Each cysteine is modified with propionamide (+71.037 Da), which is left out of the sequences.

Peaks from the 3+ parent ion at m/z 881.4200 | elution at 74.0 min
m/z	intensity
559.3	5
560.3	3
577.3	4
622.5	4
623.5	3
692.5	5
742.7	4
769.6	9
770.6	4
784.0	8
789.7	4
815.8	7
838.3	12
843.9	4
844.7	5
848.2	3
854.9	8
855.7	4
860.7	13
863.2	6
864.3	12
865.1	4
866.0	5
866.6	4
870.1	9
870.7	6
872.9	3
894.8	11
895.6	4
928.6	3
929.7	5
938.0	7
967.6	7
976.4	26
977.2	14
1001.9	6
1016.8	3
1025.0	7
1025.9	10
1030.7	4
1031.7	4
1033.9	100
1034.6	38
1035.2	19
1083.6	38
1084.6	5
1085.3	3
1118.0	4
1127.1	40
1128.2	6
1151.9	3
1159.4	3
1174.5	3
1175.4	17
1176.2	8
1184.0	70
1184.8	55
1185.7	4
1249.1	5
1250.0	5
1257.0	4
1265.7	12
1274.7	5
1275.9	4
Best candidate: IYNSVDYGTNKLDENM[Oxidation]FFTGGIK
Conf.: 0.99
Other candidates: none
PTMs: oxidation on M16; Chemical formula: C118H176N28O39S; Calculated mass: 2641.2370 Da; Matched intensity: 38%; Cleavages seen: 7 of 22; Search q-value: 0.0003; Organism: Clostridioides difficile; Observed mass: 2641.238 Da; Order not fixed by the main ion series: I1-Y2, N3-V5, G8-N10, K11-D13, E14-N15, M16-K23
Annotation: y_10 = 1159.4, y_16^2+ = 894.8, y_17^2+ +Y = 976.4, y_18^2+ +D = 1033.9, y_21^2+ +NSV = 1184.0, b_10 = 1127.1, b_15^2+ = 864.3, b_7 or b_15-H2O^2+ = 854.9, b_10 iso1 = 1128.2

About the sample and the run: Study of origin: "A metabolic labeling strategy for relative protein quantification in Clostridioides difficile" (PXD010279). Sample from Clostridioides difficile 630. Sample details: strain: 630Δerm; material: cells; extract: cytosolic protein fraction; medium: brain heart infusion (BHI) complex medium; time: late exponential phase; internal standard: 15N-labelled cells grown on 15N-CDCM. Cleaved with trypsin. These are CID spectra acquired on LTQ Orbitrap Velos. The fragment scans are low resolution (about ±0.5 m/z).